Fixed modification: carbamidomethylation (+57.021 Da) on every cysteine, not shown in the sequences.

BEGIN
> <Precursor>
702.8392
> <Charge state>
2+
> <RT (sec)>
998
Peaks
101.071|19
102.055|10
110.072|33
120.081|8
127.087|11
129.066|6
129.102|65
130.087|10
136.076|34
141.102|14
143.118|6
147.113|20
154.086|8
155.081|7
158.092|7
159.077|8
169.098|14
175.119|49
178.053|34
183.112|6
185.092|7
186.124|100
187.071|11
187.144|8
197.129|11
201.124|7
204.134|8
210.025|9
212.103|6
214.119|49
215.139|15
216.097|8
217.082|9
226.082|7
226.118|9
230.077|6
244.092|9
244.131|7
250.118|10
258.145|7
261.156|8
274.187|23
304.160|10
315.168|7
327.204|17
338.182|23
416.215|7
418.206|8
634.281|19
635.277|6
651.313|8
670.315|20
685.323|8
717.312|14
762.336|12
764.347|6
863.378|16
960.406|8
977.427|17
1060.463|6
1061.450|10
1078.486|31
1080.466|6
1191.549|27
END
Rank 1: NVLTNTQSENER [confident]
Mods: none
Formula: C55H93N19O24
Calculated monoisotopic mass: 1403.6641 Da
Intensity explained: 42%
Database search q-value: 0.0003
Protein match: Protein bicaudal D homolog 2 (BICD2, Q8TD16)
Organism: Homo sapiens
Annotated peaks: 175.119 (y1 +R), 304.160 (y2 +E), 418.206 (y3 +N), 634.281 (y5 +SE), 762.336 (y6 +Q), 863.378 (y7 +T), 977.427 (y8 +N), 1078.486 (y9 +T), 1191.549 (y10 +L), 214.119 (b2 +NV), 327.204 (b3 +L), 158.092 (y1-NH3), 960.406 (y8-NH3), 1060.463 (y9-H2O), 1061.450 (y9-NH3), 186.124 (a2), 101.071 (imm. Q), 102.055 (imm. E)

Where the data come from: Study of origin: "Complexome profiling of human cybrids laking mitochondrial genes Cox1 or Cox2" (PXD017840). Derived from Homo sapiens. Recorded for this sample: run type: fraction series; strain: 143B osteosarcoma-derived cybrid; genotype: lacking mitochondrial MT-CO2 (Cox2); extract: blue-native gel slice, in-gel tryptic digest; fraction: 32. Peptides were generated by digestion with trypsin. Instrument: Q Exactive, HCD.